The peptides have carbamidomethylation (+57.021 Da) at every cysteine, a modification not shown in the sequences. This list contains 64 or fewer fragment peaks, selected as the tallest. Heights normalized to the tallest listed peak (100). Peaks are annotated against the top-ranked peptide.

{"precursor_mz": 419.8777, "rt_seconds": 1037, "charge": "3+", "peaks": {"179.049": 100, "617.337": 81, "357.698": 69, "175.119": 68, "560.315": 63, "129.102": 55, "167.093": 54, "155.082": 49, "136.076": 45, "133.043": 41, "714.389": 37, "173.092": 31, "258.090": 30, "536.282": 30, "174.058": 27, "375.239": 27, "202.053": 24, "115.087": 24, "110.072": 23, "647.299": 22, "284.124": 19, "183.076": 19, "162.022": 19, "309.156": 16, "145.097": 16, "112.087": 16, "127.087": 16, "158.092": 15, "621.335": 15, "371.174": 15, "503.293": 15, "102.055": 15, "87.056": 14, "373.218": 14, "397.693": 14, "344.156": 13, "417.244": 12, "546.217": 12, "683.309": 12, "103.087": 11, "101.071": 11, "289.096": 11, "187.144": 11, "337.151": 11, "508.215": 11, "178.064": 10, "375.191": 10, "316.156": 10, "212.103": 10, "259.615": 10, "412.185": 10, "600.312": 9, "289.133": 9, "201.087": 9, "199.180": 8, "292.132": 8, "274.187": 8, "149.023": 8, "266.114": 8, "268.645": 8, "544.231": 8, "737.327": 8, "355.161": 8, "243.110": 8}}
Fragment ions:
- y1, 175.119
- y2, 274.187
- y3, 375.239
- y4, 503.293
- y5, 560.315
- y6, 617.337
- y7, 714.389
- y7 2+, 357.698
- b2, 201.087
- b6, 544.231
- y1-NH3, 158.092
- y6-NH3, 600.312
- b2-H2O, 183.076
- b3-H2O, 284.124
- b4-H2O, 355.161
- b5-H2O, 412.185
- b9-H2O, 737.327
- a1, 102.055
- a2, 173.092
- internal-PGG, 212.103
- internal-AGN, 243.110
- internal-TAGN, 344.156
- imm(N), 87.056
- imm(Q), 101.071
- imm(R-NH3), 112.087
Candidate: EATAGNPGGQTVR, 99%
Bonds covered: 8 of 12 | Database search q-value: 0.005 | Source protein: Multifunctional protein CAD (CAD, P27708) | Protein positions: 359-371 | Residues the ladder does not order: E1-A2, T3-N6

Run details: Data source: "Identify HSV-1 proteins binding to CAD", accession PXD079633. Sample origin: Homo sapiens. Conditions of this sample: strain: HEK293T; material: cell lysate; genotype: overexpression of Flag-tagged CAD; treatment: HSV-1 infection. The digesting enzyme was trypsin. Spectra were acquired by HCD fragmentation; the instrument was Q Exactive.